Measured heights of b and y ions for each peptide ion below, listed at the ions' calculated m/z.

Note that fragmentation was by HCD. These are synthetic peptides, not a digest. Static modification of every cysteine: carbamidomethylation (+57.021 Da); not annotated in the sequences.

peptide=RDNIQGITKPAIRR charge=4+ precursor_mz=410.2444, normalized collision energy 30
175.119	12	y1+
250.135	2	b4++
272.135	6	b2+
281.184	2	y7+++
306.701	17	y5++
314.164	1	b5++
318.878	2	y8+++
337.886	3	y9+++
342.675	2	b6++
370.748	9	y6++
386.178	77	b3+
421.272	41	y7++
477.814	11	y8++
499.262	33	b4+
506.325	100	y9++
515.341	1	y4+
570.354	20	y10++
612.394	16	y5+
627.321	3	b5+
684.342	9	b6+
841.537	1	y7+

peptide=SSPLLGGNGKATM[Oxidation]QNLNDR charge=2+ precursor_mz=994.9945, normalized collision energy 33
175.119	29	y1+
272.124	19	b3+
290.146	4	y2+
385.208	52	b4+
404.189	10	y3+
498.292	10	b5+
517.273	4	y4+
555.314	2	b6+
631.316	12	y5+
632.309	2	y11++
689.331	2	y12++
717.841	10	y13++
746.352	27	y14++
759.374	15	y6+
802.894	23	y15++
906.410	10	y7+
907.963	100	y17++
951.479	2	y18++
982.532	10	b11+
1007.457	19	y8+
1078.495	38	y9+
1083.579	2	b12+
1206.590	4	y10+
1263.611	12	y11+
1377.654	4	y12+
1434.675	8	y13+
1491.697	27	y14+
1604.781	6	y15+

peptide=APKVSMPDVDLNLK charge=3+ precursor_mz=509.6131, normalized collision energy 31
147.113	12	y1+
169.097	9	b2+
242.150	2	b5++
260.197	16	y2+
297.192	8	b3+
307.670	1	b6++
351.213	3	y6++
374.240	23	y3+
396.261	15	b4+
413.710	6	b8++
457.253	100	y8++
483.293	34	b5+
487.324	45	y4+
602.351	89	y5+
614.333	100	b6+
679.871	3	y12++
701.419	69	y6+
728.397	3	y13++
816.446	75	y7+
826.413	32	b8+
913.499	64	y8+
1131.571	4	y10+
1230.640	2	y11+